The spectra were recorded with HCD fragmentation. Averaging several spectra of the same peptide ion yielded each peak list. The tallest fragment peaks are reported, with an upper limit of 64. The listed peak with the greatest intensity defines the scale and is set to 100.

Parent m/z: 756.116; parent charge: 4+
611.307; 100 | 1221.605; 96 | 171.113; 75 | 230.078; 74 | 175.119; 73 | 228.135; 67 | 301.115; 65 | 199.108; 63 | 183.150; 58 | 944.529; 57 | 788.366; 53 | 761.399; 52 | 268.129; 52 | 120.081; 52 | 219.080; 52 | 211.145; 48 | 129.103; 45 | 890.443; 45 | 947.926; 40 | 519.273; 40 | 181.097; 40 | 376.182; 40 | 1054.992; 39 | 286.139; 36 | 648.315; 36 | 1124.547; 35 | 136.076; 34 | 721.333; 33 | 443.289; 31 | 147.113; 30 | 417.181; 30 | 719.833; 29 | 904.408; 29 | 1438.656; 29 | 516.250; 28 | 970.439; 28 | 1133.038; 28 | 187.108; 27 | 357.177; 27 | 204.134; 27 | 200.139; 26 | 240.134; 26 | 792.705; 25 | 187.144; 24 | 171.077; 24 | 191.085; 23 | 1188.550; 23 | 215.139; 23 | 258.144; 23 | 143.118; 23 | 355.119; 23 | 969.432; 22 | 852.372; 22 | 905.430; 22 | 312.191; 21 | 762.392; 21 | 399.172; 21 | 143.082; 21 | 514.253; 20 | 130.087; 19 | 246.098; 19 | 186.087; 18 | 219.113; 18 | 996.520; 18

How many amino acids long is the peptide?
Number of residues: 27.

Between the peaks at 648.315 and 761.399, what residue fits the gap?
Gap of 113.084 observed, consistent with residue mass 113.084 for leucine or isoleucine (L/I).

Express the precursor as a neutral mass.
3020.435 Da = 4 × (m/z − 1.00728).

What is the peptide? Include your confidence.
IPTSMVQGVTLSTMHGC(+57.02)PPHEIEAIC(+57.02)R [0.99]

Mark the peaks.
[(175.119, "y1"), (519.273, "y4"), (648.315, "y5"), (761.399, "y6"), (890.443, "y7"), (514.253, "y8(2+)"), (1124.547, "y9"), (1221.605, "y10"), (611.307, "y10(2+)"), (1438.656, "y12"), (719.833, "y12(2+)"), (788.366, "y13(2+)"), (904.408, "y15(2+)"), (947.926, "y16(2+)"), (1054.992, "y18(2+)"), (1133.038, "y20(2+)"), (211.145, "b2"), (312.191, "b3"), (1188.550, "y21-NH3(2+)"), (996.520, "b10-H2O"), (183.150, "a2"), (240.134, "internal-GVT-H2O"), (258.144, "internal-GVT"), (268.129, "internal-PTS-H2O"), (286.139, "internal-PTS"), (355.119, "internal-HGC(+57.02)"), (417.181, "internal-PTSM"), (516.250, "internal-PTSMV"), (762.392, "y6+i")]

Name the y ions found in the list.
y1, y4, y5, y6, y7, y8, y9, y10, y12, y13, y15, y16, y18 and y20.

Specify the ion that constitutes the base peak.
m/z 611.307: y10(2+), the last 10 residues (PPHEIEAICR), charge 2+.

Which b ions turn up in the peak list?
b2 and b3.

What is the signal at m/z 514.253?
The m/z 514.253 peak is y8(2+), meaning the last 8 residues (HEIEAICR), charge 2+.